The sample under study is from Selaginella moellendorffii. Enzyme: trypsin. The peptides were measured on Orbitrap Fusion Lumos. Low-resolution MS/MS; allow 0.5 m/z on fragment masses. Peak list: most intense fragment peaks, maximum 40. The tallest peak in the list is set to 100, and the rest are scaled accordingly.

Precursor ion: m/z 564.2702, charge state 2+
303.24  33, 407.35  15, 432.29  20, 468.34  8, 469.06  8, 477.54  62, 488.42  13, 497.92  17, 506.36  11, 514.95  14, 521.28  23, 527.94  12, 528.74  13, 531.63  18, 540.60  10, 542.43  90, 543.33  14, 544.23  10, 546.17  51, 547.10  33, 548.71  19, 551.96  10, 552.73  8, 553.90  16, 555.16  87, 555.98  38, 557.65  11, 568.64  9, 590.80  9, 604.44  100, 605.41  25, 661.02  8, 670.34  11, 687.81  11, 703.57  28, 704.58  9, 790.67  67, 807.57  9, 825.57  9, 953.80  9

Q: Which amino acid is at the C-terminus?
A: R (arginine).

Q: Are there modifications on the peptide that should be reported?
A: None to report.

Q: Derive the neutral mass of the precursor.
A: 1126.526 Da; that is (m/z − 1.00728) times 2.

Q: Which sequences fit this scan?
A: {"SSYSVGDEKR": 0.99}

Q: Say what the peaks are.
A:
mz,ion
303.24,y2
407.35,b4-H2O
432.29,y3
477.54,y8++ or b9++
506.36,b5-H2O
555.16,prec-H2O++
604.44,y5
605.41,y5 isotope
703.57,y6
704.58,y6 isotope
790.67,y7
825.57,b8

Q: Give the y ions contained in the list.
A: y2, y3, y5, y6 and y7.

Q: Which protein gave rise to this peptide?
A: Aminopeptidase (SELMODRAFT_446442, D8SRF0), residues 151 to 160; it is shared, with other genes numbering 1.

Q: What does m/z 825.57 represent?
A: You are looking at b8 at m/z 825.57, which corresponds to the first 8 residues (SSYSVGDE), charge 1+.

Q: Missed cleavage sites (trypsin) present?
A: 1, namely after K9.